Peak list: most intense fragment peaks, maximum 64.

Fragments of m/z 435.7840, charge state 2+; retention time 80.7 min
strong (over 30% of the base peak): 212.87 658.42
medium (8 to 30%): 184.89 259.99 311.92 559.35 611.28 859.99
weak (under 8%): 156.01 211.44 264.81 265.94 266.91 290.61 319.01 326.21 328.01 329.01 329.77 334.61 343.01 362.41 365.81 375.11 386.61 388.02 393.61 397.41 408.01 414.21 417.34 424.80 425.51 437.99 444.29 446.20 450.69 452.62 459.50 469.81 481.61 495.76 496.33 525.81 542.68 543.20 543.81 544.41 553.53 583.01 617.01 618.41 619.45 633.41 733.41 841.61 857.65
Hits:
* VLVIADIK, probability 99%
PTMs: none
Formula: C41H75N9O11
Calculated monoisotopic mass: 869.5586 Da
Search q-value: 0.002
Protein: Electron transfer flavoprotein subunit alpha (bamP, K0NFR0)
Residues: 4-11
Organism: Desulfobacula toluolica
Neutral mass: 869.553 Da
Fragment annotation:
a2: 184.89
b2: 212.87
y2: 259.99
b3: 311.92
y6 2+: 329.77
y3: 375.11
y4: 446.20
b5: 496.33
y5: 559.35
b6: 611.28
y6: 658.42

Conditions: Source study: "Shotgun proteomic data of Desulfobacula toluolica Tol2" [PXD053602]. Sampled organism(s): Desulfobacula toluolica Tol2. The sample: strain: Tol2; material: cells. Digestion of the proteins employed trypsin. These spectra were measured on Bruker Daltonics amaZon series. Expect fragment mass errors of up to 0.5 m/z.